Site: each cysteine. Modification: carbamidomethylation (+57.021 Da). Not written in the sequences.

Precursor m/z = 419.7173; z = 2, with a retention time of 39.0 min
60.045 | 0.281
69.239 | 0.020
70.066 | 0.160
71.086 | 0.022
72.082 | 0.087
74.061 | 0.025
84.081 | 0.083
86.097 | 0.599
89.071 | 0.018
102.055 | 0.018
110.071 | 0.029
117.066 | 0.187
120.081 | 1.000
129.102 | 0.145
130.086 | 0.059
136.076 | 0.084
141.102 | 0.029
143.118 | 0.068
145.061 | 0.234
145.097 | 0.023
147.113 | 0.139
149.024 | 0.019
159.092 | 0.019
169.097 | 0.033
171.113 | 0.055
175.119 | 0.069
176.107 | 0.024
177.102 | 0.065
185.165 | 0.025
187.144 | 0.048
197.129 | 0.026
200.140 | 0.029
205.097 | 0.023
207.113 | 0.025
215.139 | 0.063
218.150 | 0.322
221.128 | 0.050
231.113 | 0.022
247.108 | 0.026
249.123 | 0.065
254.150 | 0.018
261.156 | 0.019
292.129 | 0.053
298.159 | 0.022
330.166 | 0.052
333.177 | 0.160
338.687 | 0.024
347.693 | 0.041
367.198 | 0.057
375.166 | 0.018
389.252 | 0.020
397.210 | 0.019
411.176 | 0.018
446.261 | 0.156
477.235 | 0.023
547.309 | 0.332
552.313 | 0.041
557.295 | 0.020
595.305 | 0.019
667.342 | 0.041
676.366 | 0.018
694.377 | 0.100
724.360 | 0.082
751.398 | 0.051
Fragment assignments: 60.045 (a1+); 74.061 (imm(T)); 84.081 (imm(K-NH3)); 86.097 (imm(L/I)); 117.066 (a2+); 120.081 (imm(F)); 129.102 (y1-H2O+); 130.086 (y1-NH3+); 145.061 (b2+); 147.113 (y1+); 177.102 (int GF-CO); 187.144 (int TI-CO); 197.129 (int TI-H2O); 200.140 (y2-H2O+); 205.097 (int GF); 215.139 (int TI); 218.150 (y2+); 221.128 (int FT-CO); 231.113 (int FT-H2O); 249.123 (int FT); 292.129 (b3+); 330.166 (int TID); 333.177 (y3+); 338.687 (y6-H2O++); 347.693 (y6++); 367.198 (y7-H2O++); 375.166 (b4-H2O+); 446.261 (y4+); 477.235 (int FTID); 547.309 (y5+); 676.366 (y6-H2O+); 694.377 (y6+); 751.398 (y7+)
Peptide: SGFTIDAK
Estimated confidence: very high, 99%
Error: -3.8 ppm
Share of listed intensity explained: 80%
Bond coverage: 7 of 7
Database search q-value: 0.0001
Observed mass: 837.420 Da
Probable second peptide in the scan: LGDYLTR, charge 2, m/z 419.23; its peaks: 171.113 (b2+); 175.119 (y1+); 389.252 (y3+); 552.313 (y4+); 667.342 (y5+); 724.360 (y6+)

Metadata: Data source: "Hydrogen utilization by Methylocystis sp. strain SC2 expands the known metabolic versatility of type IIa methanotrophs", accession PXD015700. The analysed material came from Methylocystis hydrogenophila. The sample: strain: SC2; material: cells. The peptides come from proteins digested with trypsin. MS instrument: Q Exactive.